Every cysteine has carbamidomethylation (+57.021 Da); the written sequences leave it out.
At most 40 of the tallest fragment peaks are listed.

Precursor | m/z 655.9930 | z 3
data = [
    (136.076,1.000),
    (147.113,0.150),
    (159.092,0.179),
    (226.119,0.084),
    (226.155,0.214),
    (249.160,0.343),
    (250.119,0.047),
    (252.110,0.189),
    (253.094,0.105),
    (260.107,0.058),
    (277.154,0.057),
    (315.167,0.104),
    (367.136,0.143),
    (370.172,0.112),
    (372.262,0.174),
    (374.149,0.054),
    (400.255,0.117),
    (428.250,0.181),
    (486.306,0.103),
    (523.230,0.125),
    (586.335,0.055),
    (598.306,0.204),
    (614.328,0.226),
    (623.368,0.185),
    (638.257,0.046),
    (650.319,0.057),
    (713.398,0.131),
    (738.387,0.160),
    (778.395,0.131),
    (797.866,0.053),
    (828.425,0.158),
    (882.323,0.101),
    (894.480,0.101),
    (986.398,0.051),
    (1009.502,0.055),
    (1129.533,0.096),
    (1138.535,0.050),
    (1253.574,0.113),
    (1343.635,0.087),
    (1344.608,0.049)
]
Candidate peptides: {"KGEIWVDEDGVDHNPKK": "high"}
Theoretical neutral mass: 1964.9592 Da; Share of listed intensity explained: 56%; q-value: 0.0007; Observed mass: 1964.957 Da; Order taken from the database: K1-E3, P15-K16
Matched peaks: y1+ at 147.113; y3+ at 372.262; y4+ at 486.306; y5+ at 623.368; y6+ at 738.387; y8+ at 894.480; y9+ at 1009.502; y10+ at 1138.535; y11+ at 1253.574; b3+ at 315.167; b4+ at 428.250; b5+ at 614.328; b6+ at 713.398; b7+ at 828.425; b10+ at 1129.533; b12+ at 1343.635; b14++ at 797.866; a4+ at 400.255; a5+ at 586.335; p-NH3+++ at 650.319; internal PK at 226.155; internal HN at 252.110; internal DH at 253.094; internal DHN at 367.136; Imm-W at 159.092

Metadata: Species sampled: Salmo salar. The study tested how diets with graded levels of black soldier fly larvae meal or paste, replacing part of the protein of a fishmeal and plant protein control diet, affect gut health, immune response and the skin mucus proteome of pre-smolt Atlantic salmon. Seven diets (two controls, three larvae meal levels, two larvae paste levels) were fed to triplicate tanks for seven weeks, and skin mucus from three fish per diet was analysed by label-free proteomics. Experimental condition: material: skin mucus; time: 7 weeks of feeding. Protease: trypsin. Data were collected with HCD fragmentation on Q Exactive.